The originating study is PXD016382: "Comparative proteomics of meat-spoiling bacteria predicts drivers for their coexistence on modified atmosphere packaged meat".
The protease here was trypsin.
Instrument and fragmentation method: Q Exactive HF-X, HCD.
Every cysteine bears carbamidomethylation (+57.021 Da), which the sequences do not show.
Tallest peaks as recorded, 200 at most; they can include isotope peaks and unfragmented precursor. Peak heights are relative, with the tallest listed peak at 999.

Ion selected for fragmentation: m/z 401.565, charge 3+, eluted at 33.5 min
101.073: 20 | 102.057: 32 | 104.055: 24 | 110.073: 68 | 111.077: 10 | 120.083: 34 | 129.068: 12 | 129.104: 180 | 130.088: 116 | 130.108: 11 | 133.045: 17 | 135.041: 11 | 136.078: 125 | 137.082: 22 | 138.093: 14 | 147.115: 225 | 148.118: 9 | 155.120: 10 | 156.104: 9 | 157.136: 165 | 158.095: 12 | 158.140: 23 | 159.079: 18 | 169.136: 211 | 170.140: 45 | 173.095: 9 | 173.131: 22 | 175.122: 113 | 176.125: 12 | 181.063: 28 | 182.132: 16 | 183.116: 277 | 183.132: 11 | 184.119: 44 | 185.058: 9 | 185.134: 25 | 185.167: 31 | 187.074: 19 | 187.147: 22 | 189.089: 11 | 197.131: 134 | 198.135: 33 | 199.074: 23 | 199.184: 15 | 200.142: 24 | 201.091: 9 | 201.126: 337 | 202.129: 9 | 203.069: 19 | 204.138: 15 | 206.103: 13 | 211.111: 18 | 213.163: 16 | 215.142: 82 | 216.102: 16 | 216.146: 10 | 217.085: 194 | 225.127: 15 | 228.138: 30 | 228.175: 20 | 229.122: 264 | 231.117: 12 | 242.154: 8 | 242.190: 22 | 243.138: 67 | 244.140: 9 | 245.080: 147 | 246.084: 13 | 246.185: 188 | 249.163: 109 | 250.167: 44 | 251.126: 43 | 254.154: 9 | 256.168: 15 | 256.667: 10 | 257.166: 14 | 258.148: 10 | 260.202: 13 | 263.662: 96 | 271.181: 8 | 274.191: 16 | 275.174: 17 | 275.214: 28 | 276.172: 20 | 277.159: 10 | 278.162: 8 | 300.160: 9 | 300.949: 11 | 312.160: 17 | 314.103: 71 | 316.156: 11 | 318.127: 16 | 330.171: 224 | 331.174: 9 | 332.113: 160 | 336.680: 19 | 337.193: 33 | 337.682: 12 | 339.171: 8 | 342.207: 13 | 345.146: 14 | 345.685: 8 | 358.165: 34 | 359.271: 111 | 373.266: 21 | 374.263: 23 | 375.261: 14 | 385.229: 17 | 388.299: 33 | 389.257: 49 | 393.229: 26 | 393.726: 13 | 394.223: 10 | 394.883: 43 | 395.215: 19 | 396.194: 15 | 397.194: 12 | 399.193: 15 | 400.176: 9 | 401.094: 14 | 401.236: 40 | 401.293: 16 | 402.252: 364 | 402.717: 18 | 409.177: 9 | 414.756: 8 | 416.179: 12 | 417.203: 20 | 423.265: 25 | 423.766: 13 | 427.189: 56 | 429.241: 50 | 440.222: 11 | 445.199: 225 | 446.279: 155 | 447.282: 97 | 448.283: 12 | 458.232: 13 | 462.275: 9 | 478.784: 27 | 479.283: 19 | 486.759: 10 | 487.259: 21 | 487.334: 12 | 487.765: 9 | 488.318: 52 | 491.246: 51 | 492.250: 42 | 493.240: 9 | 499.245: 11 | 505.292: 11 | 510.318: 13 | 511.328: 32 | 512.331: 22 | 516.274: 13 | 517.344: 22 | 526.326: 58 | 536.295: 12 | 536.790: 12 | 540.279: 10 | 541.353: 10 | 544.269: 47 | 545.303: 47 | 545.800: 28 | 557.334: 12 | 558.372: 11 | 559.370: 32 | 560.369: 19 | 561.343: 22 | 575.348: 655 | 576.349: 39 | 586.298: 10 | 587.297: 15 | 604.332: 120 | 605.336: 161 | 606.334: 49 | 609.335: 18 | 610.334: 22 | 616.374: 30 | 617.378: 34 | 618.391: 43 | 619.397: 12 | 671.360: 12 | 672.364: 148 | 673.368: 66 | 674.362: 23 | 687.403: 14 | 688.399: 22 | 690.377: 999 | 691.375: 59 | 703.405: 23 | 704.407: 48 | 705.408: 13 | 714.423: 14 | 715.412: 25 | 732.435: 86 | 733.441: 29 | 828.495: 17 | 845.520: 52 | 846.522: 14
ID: IDELNTELKK (very high, 99%)
Theoretical neutral mass: 1201.6554 Da
Intensity explained: 20%
Bonds covered: 9 of 9
Source protein: Serine acetyltransferase (cysE, A0A1D2KCX0)
Residues: 188-197
Observed mass: 1201.673 Da
Order taken from the database: none
Labelled peaks: imm E (102.057); y1-H2O (129.104); y1-NH3 (130.088); y1-H2O 13C (130.108); y1 (147.115); y1 13C (148.118); a2 (201.126); a2 13C (202.129); b2-H2O (211.111); b2 (229.122); y2 (275.214); a3 (330.171); a3 13C (331.174); b3 (358.165); y3 (388.299); y7-NH3++ (414.756); y7++ (423.265); y7++ 13C (423.766); y8-H2O++ (478.784); y8-H2O++ 13C (479.283); y4 (517.344); y9-H2O++ (536.295); y9-NH3++ (536.790); y9++ (545.303); y9++ 13C (545.800); y5 (618.391); y5 13C (619.397); y6-H2O (714.423); y6-NH3 (715.412); y6 (732.435); y6 13C (733.441); y7-NH3 (828.495); y7 (845.520); y7 13C (846.522)